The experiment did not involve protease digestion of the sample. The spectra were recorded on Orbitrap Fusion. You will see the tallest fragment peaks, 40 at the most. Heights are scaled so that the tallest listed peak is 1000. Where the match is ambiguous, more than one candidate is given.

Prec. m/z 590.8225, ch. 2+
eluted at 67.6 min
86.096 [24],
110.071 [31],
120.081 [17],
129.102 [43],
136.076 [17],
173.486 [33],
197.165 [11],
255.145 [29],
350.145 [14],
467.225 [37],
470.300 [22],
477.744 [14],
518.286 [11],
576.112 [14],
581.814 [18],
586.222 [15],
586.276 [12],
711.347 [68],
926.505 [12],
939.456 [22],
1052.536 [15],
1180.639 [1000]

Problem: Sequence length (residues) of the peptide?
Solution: 10 residues.

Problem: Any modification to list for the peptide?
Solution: None to report.

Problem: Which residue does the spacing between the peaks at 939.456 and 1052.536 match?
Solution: Here the gap is 113.080, a match for leucine or isoleucine (L/I) with its residue mass of 113.084.

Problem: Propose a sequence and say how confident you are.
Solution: KLLDPFPDHV, very high, 99%

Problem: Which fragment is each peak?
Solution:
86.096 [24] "imm L/I",
110.071 [31] "imm H",
120.081 [17] "imm F",
129.102 [43] "n/a",
136.076 [17] "n/a",
173.486 [33] "n/a",
197.165 [11] "n/a",
255.145 [29] "y2",
350.145 [14] "n/a",
467.225 [37] "y4",
470.300 [22] "b4",
477.744 [14] "n/a",
518.286 [11] "n/a",
576.112 [14] "n/a",
581.814 [18] "precursor-H2O^2+",
586.222 [15] "n/a",
586.276 [12] "n/a",
711.347 [68] "y6",
926.505 [12] "b8",
939.456 [22] "y8",
1052.536 [15] "y9",
1180.639 [1000] "precursor"

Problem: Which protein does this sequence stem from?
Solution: Serine-protein kinase ATM (ATM, Q13315), residues 1560 to 1569.

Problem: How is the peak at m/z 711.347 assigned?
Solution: You are looking at y6 at m/z 711.347, which corresponds to the last 6 residues (PFPDHV), charge 1+.

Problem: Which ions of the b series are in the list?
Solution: b4 and b8.

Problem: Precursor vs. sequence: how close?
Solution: The calculated m/z equals 590.8217; accordingly, the error equals +1.4 ppm.